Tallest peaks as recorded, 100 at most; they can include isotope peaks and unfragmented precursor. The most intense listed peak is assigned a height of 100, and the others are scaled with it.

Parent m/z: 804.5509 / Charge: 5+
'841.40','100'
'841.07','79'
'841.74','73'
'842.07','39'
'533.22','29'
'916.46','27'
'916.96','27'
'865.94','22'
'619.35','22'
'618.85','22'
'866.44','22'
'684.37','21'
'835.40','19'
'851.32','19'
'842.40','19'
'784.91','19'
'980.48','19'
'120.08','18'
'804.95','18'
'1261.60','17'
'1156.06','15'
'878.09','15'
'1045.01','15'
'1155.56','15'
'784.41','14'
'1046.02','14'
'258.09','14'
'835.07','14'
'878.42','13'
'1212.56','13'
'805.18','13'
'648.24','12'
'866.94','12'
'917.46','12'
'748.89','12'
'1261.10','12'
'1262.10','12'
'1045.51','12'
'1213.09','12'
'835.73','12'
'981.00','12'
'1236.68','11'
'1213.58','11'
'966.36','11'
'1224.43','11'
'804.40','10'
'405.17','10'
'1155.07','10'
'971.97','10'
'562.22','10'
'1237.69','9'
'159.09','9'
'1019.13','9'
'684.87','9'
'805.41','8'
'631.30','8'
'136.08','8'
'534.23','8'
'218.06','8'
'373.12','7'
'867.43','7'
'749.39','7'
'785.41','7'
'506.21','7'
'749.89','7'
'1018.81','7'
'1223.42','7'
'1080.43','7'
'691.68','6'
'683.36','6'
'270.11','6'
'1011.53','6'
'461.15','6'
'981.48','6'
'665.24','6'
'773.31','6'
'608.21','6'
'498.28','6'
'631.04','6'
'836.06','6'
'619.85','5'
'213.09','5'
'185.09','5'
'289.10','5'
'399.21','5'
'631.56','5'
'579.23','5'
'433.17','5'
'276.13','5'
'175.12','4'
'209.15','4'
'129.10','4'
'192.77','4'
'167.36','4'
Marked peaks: 175.12 = y1 +R | 399.21 = y3 +SH | 498.28 = y4 +V | 683.36 = y6 +NA | 1011.53 = y9 +AEK | 1236.68 = y11 +PK | 618.85 = y11 2+ | 684.37 = y12 2+ +M | 748.89 = y13 2+ +E | 784.41 = y14 2+ +A | 865.94 = y15 2+ +Y | 916.46 = y16 2+ +T | 980.48 = y17 2+ +Q | 1045.01 = y18 2+ +E | 1155.07 = y20 2+ +GY | 1212.56 = y21 2+ +D | 1261.10 = y22 2+ +P | 841.07 = y22 3+ | 218.06 = b2 +GC[+57.0215] | 461.15 = b4 +QD | 608.21 = b5 +F | 665.24 = b6 +G | 851.32 = b7 +W | 966.36 = b8 +D | 1223.42 = b10 +PC[+57.0215] | 971.97 = y17-NH3 2+ | 185.09 = internal DP-CO | 213.09 = internal DP | 258.09 = internal PC[+57.0215] | 270.11 = internal PDG | 276.13 = internal FQ | 289.10 = internal C[+57.0215]Q | 373.12 = internal DPC[+57.0215] | 433.17 = internal PDGY | 506.21 = internal DFGW | 533.22 = internal PC[+57.0215]FQ | 562.22 = internal PDGYE | 120.08 = immonium F | 136.08 = immonium Y | 159.09 = immonium W | 534.23 = internal PC[+57.0215]FQ M+1 | 619.35 = y11 2+ M+1 | 619.85 = y11 2+ M+2 | 684.87 = y12 2+ M+1 | 749.39 = y13 2+ M+1 | 784.91 = y14 2+ M+1 | 841.40 = y22 3+ M+1 | 841.74 = y22 3+ M+2 | 842.07 = y22 3+ M+3 | 866.44 = y15 2+ M+1 | 866.94 = y15 2+ M+2 | 916.96 = y16 2+ M+1 | 917.46 = y16 2+ M+2 | 1045.51 = y18 2+ M+1 | 1046.02 = y18 2+ M+2 | 1237.69 = y11 M+1 | 1261.60 = y22 2+ M+1 | 1262.10 = y22 2+ M+2
Best hit: GC[+57.0215]QDFGWDPC[+57.0215]FQPDGYEQTYAEMPKAEKNAVSHR, 99%
PTMs: carbamidomethylation on C2 and carbamidomethylation on C10 | Theoretical neutral mass: 4017.7145 Da | Precursor error: +0.9 ppm | Explained intensity: 73% | Cleavages seen: 23 of 33

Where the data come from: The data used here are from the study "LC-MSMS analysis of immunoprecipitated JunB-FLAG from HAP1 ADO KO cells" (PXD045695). Organism: Homo sapiens. Conditions of this sample: strain: HAP1; material: cells; genotype: ADO knockout, transfected with JUNB-FLAG plasmid; health: chronic myelogenous leukemia derived cell line; treatment: non-targeting control siRNA; dose: 25 nM siRNA; medium: IMDM; extract: JUNB-FLAG immunoprecipitation (Flag-Trap), Arg-C digest. Spectra were acquired by HCD fragmentation; the instrument was Orbitrap Eclipse.